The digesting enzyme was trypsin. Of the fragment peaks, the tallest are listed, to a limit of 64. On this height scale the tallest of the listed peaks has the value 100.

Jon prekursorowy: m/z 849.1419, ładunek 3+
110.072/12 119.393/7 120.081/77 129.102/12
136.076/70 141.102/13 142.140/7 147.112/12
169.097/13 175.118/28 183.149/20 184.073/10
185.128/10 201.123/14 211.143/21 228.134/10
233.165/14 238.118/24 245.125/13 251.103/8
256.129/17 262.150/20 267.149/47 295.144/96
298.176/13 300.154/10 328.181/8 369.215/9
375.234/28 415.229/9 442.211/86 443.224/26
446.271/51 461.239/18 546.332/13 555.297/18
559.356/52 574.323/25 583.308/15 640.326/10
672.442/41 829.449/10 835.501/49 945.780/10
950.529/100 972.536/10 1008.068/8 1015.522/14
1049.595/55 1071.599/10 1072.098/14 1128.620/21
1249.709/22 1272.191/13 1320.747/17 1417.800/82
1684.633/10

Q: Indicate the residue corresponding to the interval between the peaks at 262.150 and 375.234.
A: The step is 113.084; leucine or isoleucine (L/I) has residue mass 113.084 and matches it.

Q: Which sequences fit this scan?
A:
* FFFIPLSYLPASLVDYLLAISR 0.99

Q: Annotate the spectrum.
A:
175.118 → y1
262.150 → y2
375.234 → y3
446.271 → y4
559.356 → y5
672.442 → y6
835.501 → y7
950.529 → y8
1049.595 → y9
1249.709 → y11
1320.747 → y12
1417.800 → y13
295.144 → b2
442.211 → b3
555.297 → b4
1015.522 → b8
245.125 → y2-NH3
267.149 → a2
141.102 → internal PA-CO
169.097 → internal PA
183.149 → internal IP-CO
185.128 → internal LA
201.123 → internal LS
211.143 → internal IP
238.118 → internal PAS-H2O
251.103 → internal SY
256.129 → internal PAS
298.176 → internal PLS
369.215 → internal LPAS
461.239 → internal PLSY
574.323 → internal PLSYL
583.308 → internal PASLVD
120.081 → imm(F)
136.076 → imm(Y)

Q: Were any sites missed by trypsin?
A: Count: 0.

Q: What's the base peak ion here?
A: Peak m/z 950.529 -> y8: the last 8 residues (DYLLAISR), charge 1+.